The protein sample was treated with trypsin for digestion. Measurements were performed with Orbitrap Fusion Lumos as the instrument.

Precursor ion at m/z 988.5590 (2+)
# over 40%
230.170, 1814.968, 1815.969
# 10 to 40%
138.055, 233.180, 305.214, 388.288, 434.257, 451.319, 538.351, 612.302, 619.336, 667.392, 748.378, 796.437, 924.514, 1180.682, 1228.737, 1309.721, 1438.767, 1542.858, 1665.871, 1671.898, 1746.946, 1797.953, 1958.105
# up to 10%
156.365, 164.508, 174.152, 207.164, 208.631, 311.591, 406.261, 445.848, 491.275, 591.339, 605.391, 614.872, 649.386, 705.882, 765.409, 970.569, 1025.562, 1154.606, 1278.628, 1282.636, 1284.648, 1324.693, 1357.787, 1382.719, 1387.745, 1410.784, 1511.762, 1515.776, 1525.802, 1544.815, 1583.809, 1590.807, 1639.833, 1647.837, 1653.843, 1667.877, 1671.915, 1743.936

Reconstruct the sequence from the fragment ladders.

The neutral mass calculated from the precursor m/z 988.5590 and charge 2+ is 1975.103 Da.

y ladder (C-terminus first), start = water + proton (19.018):
y1 451.319: +432.301 = K(+304.21)
y2 538.351: +87.032 = S
y3 667.392: +129.041 = E
y4 796.437: +129.045 = E
y5 1228.737: +432.300 = K(+304.21)
y6 1357.787: +129.050 = E
y8 1542.858: +185.071 = maybe A + N, or G + Q; order not shown
How far from the last y ion to MH+? 433.25 = E with the terminal +304.21

b ladder, starting at 1.007 for a proton, read from the N-terminus:
b1 434.257: +433.250 = E with the terminal +304.21
b2 491.275: +57.018 = G
b3 619.336: +128.061 = Q
b4 748.378: +129.042 = E
b5 1180.682: +432.304 = K(+304.21)
b6 1309.721: +129.039 = E
b7 1438.767: +129.046 = E
b8 1525.802: +87.035 = S
Beyond the last b ion, up to the whole peptide (MH+, less water): 432.30 = K(+304.21)

Match = [TMTpro]-EGQEK[TMTpro]EESK[TMTpro], mass (calc.) = 1975.104 Da.

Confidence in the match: very high, 99%
Fragment matches:
m/z 305.214: whole tag
m/z 406.261: a1
m/z 434.257: b1
m/z 451.319: y1
m/z 491.275: b2
m/z 538.351: y2
m/z 591.339: a3
m/z 614.872: y5^2
m/z 619.336: b3
m/z 649.386: y3-H2O
m/z 667.392: y3
m/z 748.378: b4
m/z 796.437: y4
m/z 1180.682: b5
m/z 1228.737: y5
m/z 1309.721: b6
m/z 1357.787: y6
m/z 1438.767: b7
m/z 1525.802: b8
m/z 1542.858: y8